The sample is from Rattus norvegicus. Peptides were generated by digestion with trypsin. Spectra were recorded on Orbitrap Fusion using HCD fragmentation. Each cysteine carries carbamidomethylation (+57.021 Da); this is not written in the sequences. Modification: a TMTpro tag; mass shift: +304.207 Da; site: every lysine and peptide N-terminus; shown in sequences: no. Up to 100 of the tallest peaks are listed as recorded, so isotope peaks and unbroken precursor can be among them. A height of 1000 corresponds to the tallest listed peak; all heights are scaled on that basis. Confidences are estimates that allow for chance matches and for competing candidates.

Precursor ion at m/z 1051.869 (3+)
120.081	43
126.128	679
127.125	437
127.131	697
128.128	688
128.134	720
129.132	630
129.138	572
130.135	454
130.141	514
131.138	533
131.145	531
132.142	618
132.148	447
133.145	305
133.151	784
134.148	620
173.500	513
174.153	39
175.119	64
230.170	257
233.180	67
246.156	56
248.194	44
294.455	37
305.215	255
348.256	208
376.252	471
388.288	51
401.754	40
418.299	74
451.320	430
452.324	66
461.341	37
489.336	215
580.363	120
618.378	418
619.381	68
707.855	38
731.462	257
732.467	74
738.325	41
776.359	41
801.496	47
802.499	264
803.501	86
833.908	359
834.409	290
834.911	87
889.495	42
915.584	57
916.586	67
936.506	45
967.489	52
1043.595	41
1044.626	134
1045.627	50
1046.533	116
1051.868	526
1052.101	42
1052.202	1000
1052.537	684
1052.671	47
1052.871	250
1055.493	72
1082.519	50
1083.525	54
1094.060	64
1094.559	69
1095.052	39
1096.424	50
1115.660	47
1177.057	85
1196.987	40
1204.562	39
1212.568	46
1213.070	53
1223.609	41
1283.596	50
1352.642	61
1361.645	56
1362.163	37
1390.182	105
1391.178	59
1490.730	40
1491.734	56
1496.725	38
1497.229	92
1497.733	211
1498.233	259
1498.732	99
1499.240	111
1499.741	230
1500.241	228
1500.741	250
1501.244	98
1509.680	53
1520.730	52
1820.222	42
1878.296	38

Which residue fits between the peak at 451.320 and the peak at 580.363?
Measured gap 129.043 versus residue mass 129.043: a match to glutamate (E).

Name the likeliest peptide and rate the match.
ALELAIEAGAEDVREAEDEEEEK 99%

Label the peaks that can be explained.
[(126.128, "reporter ion"), (127.125, "reporter ion"), (127.131, "reporter ion"), (128.128, "reporter ion"), (128.134, "reporter ion"), (129.132, "reporter ion"), (129.138, "reporter ion"), (130.135, "reporter ion"), (130.141, "reporter ion"), (131.138, "reporter ion"), (131.145, "reporter ion"), (132.142, "reporter ion"), (132.148, "reporter ion"), (133.145, "reporter ion"), (133.151, "reporter ion"), (134.148, "reporter ion"), (305.215, "tag ion"), (348.256, "a1"), (376.252, "b1"), (451.320, "y1"), (452.324, "y1 13C"), (461.341, "a2"), (489.336, "b2"), (580.363, "y2"), (618.378, "b3"), (619.381, "b3 13C"), (731.462, "b4"), (732.467, "b4 13C"), (802.499, "b5"), (803.501, "b5 13C"), (833.908, "y11(2+)"), (834.409, "y11(2+) 13C"), (834.911, "y11(2+) 13C2"), (915.584, "b6"), (936.506, "b15(2+)"), (967.489, "y5"), (1044.626, "b7"), (1045.627, "b7 13C"), (1051.868, "prec(3+)"), (1052.202, "prec(3+) 13C"), (1052.537, "prec(3+) 13C2"), (1052.871, "prec(3+) 13C3"), (1055.493, "y16(2+)"), (1082.519, "y6"), (1083.525, "y6 13C"), (1094.060, "b18(2+)"), (1094.559, "b18(2+) 13C"), (1095.052, "b18(2+) 13C2"), (1115.660, "b8")]